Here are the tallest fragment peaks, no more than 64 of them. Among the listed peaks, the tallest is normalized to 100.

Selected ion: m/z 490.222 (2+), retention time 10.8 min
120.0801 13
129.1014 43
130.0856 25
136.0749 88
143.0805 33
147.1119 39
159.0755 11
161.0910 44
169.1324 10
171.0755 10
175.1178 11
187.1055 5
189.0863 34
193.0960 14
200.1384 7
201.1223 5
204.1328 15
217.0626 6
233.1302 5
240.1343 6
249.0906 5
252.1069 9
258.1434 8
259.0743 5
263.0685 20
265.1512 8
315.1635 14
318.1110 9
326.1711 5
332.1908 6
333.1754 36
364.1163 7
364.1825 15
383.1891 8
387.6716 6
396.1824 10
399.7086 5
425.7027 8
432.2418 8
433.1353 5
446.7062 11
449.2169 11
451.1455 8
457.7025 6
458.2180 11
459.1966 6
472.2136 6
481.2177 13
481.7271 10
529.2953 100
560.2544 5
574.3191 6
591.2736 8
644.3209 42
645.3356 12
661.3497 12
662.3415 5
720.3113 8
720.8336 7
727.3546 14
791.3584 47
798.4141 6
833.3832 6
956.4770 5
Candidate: STM[Oxidation]DPVE[Carbamidomethyl]K (prob. 75%) / another sequence or form (prob. 25%)
Observed mass: 978.429 Da
Peak annotations: 129.1014 [y1-H2O]; 130.0856 [y1-NH3]; 147.1119 [y1]; 161.0910 [a2]; 171.0755 [b2-H2O]; 189.0863 [b2]; 249.0906 [internal TM[Oxidation]]; 263.0685 [internal M[Oxidation]D]; 265.1512 [y4++]; 315.1635 [y2-H2O]; 318.1110 [b3-H2O]; 333.1754 [y2]; 364.1163 [internal TM[Oxidation]D]; 364.1825 [y6-CH4SO++]; 383.1891 [internal PVE[Carbamidomethyl]]; 387.6716 [y6-NH3++]; 396.1824 [y6++]; 432.2418 [y3]; 433.1353 [b4-H2O]; 446.7062 [y7++]; 451.1455 [b4]; 481.2177 [parent-H2O++]; 529.2953 [y4]; 644.3209 [y5]; 727.3546 [y6-CH4SO]; 791.3584 [y6]

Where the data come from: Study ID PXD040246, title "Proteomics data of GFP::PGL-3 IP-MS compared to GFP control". Sampled organism(s): Caenorhabditis elegans. Conditions of this sample: material: embryos; treatment: heat stress (26 °C); extract: GFP-Trap immunoprecipitation. Protease: trypsin. The fragmentation method was HCD, and the measurements were made on Orbitrap Exploris 480.